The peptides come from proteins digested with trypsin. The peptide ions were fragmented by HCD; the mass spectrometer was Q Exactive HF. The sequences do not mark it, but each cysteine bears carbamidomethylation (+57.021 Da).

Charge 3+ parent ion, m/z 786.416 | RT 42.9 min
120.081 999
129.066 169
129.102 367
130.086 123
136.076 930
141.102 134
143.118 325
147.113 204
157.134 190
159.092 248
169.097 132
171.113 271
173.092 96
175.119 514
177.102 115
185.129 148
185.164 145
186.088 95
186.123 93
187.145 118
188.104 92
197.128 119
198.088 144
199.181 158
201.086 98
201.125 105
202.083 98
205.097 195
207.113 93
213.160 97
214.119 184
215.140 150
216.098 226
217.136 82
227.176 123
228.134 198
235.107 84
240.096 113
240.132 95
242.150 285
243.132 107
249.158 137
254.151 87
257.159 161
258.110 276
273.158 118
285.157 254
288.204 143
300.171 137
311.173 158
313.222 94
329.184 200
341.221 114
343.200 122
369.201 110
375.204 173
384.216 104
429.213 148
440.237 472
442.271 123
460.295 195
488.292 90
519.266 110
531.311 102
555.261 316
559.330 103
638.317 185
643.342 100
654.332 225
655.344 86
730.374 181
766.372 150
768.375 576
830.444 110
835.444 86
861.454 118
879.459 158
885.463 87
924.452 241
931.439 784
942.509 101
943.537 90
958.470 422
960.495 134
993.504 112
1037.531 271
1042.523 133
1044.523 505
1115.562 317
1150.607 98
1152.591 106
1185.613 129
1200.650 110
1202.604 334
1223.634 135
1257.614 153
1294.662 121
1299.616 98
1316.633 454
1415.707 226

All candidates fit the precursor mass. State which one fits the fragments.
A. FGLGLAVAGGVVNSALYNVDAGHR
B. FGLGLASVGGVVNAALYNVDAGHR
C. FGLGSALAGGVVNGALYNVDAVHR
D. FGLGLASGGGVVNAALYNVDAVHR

Which one? A, FGLGLAVAGGVVNSALYNVDAGHR. Matches (b and y ions) = 16 for A, 13 for B, 4 for C and 6 for D.

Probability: 99%
Explained peaks: 175.12 y1, 369.20 y3, 440.24 y4, 555.26 y5, 654.33 y6, 768.38 y7, 931.44 y8, 1044.52 y9, 1115.56 y10, 1202.60 y11, 1316.63 y12, 1415.71 y13, 205.10 b2, 375.20 b4, 488.29 b5, 559.33 b6, 1299.62 y12-NH3, 300.17 b3-H2O, 177.10 a2, 460.30 a5, 186.09 internal AGG, 214.12 internal GGV, 228.13 internal GLG, 242.15 internal GLA, 285.16 internal VAGG, 341.22 internal GLGL, 120.08 Imm-F, 136.08 Imm-Y